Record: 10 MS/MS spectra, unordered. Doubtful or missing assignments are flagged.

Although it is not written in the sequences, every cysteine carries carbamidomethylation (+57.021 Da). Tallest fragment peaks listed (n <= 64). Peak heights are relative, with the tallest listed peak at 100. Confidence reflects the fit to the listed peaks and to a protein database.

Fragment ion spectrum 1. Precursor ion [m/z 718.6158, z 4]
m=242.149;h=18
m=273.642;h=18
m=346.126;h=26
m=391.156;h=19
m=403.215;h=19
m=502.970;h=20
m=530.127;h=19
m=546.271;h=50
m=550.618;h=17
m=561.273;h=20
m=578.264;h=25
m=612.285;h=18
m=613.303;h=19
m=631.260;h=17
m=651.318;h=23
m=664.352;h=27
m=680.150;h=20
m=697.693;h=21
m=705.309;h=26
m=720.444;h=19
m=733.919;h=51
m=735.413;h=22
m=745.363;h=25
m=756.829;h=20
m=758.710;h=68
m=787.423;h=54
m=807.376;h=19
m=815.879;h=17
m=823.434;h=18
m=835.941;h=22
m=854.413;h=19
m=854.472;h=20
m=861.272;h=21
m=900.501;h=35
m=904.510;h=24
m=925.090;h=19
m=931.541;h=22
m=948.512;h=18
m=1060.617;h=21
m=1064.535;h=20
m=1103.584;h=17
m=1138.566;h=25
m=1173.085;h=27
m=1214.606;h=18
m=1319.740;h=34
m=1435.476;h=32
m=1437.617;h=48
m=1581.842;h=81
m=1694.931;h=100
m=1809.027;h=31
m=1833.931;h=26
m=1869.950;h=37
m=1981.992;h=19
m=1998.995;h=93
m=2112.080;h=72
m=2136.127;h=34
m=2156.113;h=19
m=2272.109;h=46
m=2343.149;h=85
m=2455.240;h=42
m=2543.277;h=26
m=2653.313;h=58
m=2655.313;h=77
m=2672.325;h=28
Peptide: TVQSLACLEEADHTVGFILQLSHFR
Reliability: probable
Other candidates: nothing close
PTMs: only the fixed ones
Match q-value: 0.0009
Fragment assignments: 273.642 [y4²⁺], 546.271 [y4], 787.423 [y6], 900.501 [y7], 1437.617 [b13-NH3], 1869.950 [y16], 1998.995 [y17], 2112.080 [y18], 2272.109 [y19], 2343.149 [y20], 2543.277 [y22], 2653.313 [y23-H2O]

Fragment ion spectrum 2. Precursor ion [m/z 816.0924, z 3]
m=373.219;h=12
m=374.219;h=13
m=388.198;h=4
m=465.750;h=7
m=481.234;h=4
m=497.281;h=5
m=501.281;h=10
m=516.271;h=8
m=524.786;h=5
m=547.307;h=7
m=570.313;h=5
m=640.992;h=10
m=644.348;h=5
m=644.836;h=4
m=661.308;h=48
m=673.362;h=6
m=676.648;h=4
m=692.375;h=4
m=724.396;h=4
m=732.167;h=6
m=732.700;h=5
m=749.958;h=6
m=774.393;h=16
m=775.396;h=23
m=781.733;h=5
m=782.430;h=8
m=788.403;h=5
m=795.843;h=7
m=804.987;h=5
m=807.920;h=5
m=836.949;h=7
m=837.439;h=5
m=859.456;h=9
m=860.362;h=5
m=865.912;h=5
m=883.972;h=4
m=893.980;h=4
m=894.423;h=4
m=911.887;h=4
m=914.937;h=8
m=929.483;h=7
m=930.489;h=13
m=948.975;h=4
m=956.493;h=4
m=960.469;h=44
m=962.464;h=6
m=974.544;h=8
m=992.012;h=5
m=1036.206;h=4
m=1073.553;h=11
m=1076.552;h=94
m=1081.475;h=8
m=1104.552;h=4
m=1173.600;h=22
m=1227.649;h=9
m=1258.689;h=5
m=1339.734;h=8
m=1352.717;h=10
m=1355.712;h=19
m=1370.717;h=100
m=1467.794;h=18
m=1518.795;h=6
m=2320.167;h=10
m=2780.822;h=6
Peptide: GRPVSFVDAFPLSIWICQPTR
Reliability: confident
Other candidates: nothing close
PTMs: only the fixed ones
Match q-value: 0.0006
Fragment assignments: 373.219 [y3], 497.281 [b5], 501.281 [y4], 644.348 [b6], 661.308 [y5], 774.393 [y6], 836.949 [b15²⁺], 929.483 [b9], 960.469 [y7], 1073.553 [y8], 1076.552 [b10], 1173.600 [b11], 1352.717 [y11-H2O], 1355.712 [b13-H2O], 1370.717 [y11]

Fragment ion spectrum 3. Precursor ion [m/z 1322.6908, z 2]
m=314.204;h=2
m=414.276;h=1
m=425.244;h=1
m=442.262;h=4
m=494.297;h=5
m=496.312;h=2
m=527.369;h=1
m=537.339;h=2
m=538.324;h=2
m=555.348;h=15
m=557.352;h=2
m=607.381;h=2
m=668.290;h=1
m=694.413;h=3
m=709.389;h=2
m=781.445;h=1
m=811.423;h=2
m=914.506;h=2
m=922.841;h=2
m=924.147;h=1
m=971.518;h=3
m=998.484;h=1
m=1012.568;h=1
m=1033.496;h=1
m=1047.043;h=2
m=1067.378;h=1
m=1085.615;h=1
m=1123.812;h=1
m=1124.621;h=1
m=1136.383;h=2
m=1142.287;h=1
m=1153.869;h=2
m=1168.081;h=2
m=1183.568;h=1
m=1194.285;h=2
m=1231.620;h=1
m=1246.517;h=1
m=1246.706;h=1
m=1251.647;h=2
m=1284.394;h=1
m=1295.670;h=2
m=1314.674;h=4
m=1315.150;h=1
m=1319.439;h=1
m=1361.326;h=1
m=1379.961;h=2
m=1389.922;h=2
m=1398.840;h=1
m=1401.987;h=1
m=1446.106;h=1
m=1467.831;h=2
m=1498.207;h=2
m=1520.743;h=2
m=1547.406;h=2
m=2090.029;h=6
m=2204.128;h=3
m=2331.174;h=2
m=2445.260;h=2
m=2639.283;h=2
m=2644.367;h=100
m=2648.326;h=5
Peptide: SILQLPETELGEYSLGGYSISFLK
Reliability: probable
Other candidates: nothing close
PTMs: none
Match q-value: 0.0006
Fragment assignments: 314.204 [b3], 442.262 [b4], 494.297 [y4], 537.339 [b5-H2O], 538.324 [b5-NH3], 555.348 [b5], 607.381 [y5], 694.413 [y6], 781.445 [b7], 971.518 [y9], 1124.621 [b10], 2090.029 [y19], 2331.174 [y21], 2644.367 [precursor]

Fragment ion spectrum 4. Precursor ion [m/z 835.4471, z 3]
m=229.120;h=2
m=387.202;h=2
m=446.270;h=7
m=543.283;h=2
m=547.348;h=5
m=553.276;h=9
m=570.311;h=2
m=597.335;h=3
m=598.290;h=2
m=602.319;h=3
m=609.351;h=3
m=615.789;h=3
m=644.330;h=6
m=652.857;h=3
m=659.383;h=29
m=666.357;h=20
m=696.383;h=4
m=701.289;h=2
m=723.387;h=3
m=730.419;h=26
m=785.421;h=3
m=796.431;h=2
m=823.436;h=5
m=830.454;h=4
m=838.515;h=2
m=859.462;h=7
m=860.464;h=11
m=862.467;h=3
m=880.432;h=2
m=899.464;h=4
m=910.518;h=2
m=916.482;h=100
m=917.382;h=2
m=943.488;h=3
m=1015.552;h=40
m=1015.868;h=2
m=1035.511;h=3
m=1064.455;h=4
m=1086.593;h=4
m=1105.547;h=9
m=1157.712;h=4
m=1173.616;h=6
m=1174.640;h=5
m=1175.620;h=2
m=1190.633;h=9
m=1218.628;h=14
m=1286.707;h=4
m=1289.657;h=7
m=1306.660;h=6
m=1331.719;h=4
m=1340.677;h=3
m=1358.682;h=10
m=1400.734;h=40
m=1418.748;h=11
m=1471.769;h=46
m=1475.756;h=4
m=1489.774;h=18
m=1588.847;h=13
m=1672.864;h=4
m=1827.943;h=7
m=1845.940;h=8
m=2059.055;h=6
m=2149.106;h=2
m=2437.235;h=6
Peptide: ISWLFHYSALLSAVGEANVSLAR
Reliability: confident
Other candidates: nothing close
PTMs: none
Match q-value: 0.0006
Fragment assignments: 387.202 [b3], 446.270 [y4], 553.276 [b9²⁺], 659.383 [y6], 666.357 [b11²⁺], 730.419 [y7], 823.436 [b15²⁺], 859.462 [y8], 899.464 [y9-NH3], 916.482 [y9], 1015.552 [y10], 1086.593 [y11], 1105.547 [b9], 1173.616 [y12], 1190.633 [a10], 1218.628 [b10], 1286.707 [y13], 1331.719 [b11], 1400.734 [b12-H2O], 1418.748 [b12], 1471.769 [b13-H2O], 1489.774 [b13], 1588.847 [b14], 1827.943 [b17-H2O], 1845.940 [b17], 2059.055 [b19]

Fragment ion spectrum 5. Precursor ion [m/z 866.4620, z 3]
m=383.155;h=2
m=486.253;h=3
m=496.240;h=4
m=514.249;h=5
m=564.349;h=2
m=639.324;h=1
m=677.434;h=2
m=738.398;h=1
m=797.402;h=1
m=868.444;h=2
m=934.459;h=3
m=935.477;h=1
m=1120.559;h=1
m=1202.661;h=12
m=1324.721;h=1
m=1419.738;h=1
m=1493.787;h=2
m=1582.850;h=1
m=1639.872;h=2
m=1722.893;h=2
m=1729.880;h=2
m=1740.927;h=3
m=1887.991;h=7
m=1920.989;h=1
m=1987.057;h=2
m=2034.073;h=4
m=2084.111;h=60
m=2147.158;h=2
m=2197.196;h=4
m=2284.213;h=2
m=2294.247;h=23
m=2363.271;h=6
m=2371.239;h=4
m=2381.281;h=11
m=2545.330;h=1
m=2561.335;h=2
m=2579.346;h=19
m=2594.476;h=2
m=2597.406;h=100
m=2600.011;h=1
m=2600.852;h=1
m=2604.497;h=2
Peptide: ESSPLPVFTGHVLLSVHSEFLSSK
Reliability: confident
Other candidates: nothing close
PTMs: none
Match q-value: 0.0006
Fragment assignments: 383.155 [b4-H2O], 486.253 [a5], 496.240 [b5-H2O], 514.249 [b5], 639.324 [int. PVFTGH], 797.402 [y7], 934.459 [y8], 1120.559 [y10], 1582.850 [y14], 1639.872 [y15], 1740.927 [y16], 1887.991 [b18], 1987.057 [y18], 2084.111 [y19], 2197.196 [y20], 2294.247 [y21], 2363.271 [y22-H2O], 2381.281 [y22]

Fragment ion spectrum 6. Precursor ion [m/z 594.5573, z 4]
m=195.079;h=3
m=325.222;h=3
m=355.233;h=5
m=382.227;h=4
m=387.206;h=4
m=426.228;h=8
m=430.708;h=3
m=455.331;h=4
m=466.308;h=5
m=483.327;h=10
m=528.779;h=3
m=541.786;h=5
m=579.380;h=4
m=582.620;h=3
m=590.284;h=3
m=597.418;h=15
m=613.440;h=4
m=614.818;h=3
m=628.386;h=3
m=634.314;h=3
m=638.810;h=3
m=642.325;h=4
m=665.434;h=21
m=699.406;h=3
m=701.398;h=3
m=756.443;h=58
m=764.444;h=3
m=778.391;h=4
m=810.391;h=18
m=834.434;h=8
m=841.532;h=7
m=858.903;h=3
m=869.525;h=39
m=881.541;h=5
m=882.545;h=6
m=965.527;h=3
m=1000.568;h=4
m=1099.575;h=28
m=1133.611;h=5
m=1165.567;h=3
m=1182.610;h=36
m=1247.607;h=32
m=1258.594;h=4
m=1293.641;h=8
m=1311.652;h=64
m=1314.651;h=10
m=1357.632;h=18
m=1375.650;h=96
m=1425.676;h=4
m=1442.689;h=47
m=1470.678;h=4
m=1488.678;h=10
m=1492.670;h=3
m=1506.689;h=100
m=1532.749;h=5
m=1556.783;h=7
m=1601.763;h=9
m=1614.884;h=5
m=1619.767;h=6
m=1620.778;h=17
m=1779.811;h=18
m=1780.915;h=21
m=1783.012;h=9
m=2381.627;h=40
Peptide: KIQLLCLMEM[+15.9949]TFTRPANHR
Reliability: probable
Other candidates: nothing close
PTMs: oxidation on M10
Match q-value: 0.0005
Fragment assignments: 355.233 [int. IQL], 387.206 [int. LLC], 455.331 [a4], 483.327 [b4], 579.380 [b5-NH3], 756.443 [b6], 778.391 [y13-CH4SO²⁺], 810.391 [y13²⁺], 834.434 [y7-NH3], 841.532 [a7], 869.525 [b7], 1000.568 [b8], 1099.575 [y9], 1182.610 [y10-CH4SO], 1311.652 [y11-CH4SO], 1357.632 [y11-H2O], 1375.650 [y11], 1442.689 [y12-CH4SO], 1488.678 [y12-H2O], 1506.689 [y12], 1601.763 [y13-H2O], 1619.767 [y13], 1779.811 [y14]

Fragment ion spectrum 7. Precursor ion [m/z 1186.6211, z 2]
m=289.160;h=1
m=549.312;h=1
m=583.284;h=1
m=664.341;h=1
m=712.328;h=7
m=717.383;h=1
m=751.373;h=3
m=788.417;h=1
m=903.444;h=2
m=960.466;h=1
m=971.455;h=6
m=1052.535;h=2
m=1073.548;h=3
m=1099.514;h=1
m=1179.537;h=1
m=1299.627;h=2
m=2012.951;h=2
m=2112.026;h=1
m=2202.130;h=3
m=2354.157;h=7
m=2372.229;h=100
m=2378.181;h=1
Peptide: LGPEWEPVVLSLGLSQTDIYR
Reliability: possible
Other candidates: nothing close
Fragment assignments: 583.284 [b5], 712.328 [b6], 1052.535 [y9], 2202.130 [y19]

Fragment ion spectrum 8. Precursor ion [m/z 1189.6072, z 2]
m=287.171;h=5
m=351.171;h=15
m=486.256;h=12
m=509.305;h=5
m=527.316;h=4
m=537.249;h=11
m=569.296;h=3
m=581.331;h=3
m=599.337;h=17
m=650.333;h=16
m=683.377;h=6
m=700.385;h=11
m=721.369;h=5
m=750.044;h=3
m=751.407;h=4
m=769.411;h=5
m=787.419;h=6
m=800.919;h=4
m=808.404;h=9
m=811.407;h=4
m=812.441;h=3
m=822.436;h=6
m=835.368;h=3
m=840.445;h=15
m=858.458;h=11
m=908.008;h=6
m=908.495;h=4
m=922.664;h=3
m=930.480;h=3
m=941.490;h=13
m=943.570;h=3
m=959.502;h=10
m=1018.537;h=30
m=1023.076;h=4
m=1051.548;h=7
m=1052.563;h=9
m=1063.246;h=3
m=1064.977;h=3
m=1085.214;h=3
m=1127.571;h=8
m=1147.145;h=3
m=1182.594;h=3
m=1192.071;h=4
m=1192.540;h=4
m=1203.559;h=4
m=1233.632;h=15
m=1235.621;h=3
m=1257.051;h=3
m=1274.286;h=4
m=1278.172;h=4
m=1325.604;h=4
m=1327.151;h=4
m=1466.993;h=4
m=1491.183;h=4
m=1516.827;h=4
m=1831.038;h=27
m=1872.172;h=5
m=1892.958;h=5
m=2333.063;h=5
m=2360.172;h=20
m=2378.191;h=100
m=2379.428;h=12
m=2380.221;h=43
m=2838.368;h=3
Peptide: DGSLLLTSATWSQPLSALWGM[+15.9949]K
Reliability: confident
Other candidates: nothing close
PTMs: oxidation on M21
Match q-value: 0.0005
Fragment assignments: 287.171 [y3-CH4SO], 351.171 [y3], 486.256 [b5], 537.249 [y4], 581.331 [b6-H2O], 599.337 [b6], 650.333 [y5], 700.385 [b7], 721.369 [y6], 769.411 [b8-H2O], 787.419 [b8], 808.404 [y7], 840.445 [b9-H2O], 858.458 [b9], 941.490 [b10-H2O], 959.502 [b10], 1018.537 [y9], 1051.548 [y19-NH3²⁺], 1127.571 [b11-H2O], 1233.632 [y11], 1892.958 [y17], 2378.191 [precursor]

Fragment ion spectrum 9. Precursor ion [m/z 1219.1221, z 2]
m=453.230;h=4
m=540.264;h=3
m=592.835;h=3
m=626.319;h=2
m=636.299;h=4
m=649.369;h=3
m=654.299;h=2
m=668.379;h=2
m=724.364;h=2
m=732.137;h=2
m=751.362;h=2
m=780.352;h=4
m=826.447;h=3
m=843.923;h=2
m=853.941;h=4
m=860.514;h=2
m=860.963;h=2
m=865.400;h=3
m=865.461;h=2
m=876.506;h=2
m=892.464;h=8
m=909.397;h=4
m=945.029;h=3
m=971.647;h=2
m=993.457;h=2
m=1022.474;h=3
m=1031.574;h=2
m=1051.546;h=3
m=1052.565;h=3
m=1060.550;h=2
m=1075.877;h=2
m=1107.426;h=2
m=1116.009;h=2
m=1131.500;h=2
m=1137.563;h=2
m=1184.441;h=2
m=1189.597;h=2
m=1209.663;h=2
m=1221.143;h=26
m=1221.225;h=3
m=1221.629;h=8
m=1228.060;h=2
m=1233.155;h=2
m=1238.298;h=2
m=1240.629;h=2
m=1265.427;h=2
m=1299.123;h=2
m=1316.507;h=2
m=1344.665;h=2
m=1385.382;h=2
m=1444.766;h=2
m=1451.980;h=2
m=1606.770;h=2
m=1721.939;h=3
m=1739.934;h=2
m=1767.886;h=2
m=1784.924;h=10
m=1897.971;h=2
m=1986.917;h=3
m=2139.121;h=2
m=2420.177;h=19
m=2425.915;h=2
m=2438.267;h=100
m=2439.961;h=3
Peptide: [-17.0265]-QLIDSNPNQPLVILEMESGASAK
Reliability: probable
Other candidates: nothing close
PTMs: cyclisation to pyroglutamate on the N-terminus
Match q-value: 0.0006
Fragment assignments: 453.230 [b4], 540.264 [b5], 636.299 [b6-H2O], 654.299 [b6], 751.362 [b7], 780.352 [y8], 865.400 [b8], 892.464 [y17²⁺], 909.397 [y9], 993.457 [b9], 1022.474 [y10], 1444.766 [y14], 1897.971 [y18]

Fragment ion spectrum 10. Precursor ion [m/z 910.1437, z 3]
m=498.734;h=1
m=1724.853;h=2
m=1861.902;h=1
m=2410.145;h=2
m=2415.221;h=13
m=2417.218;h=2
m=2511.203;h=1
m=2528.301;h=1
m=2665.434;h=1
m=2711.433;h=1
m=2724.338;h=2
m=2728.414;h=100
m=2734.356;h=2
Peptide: ISIPELLTHPYVQIQPHPGSQM[+15.9949]AR
Reliability: possible
Other candidates: nothing close
Fragment assignments: 498.734 [y9²⁺], 1724.853 [y15], 1861.902 [y16], 2415.221 [y21], 2528.301 [y22], 2728.414 [precursor]

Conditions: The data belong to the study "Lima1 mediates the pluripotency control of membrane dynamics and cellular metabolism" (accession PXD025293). The sample comes from Mus musculus. Proteolysis was carried out with trypsin. The data come from timsTOF Pro. Processing: isotope clusters collapsed and converted to charge 1; other peaks left as measured.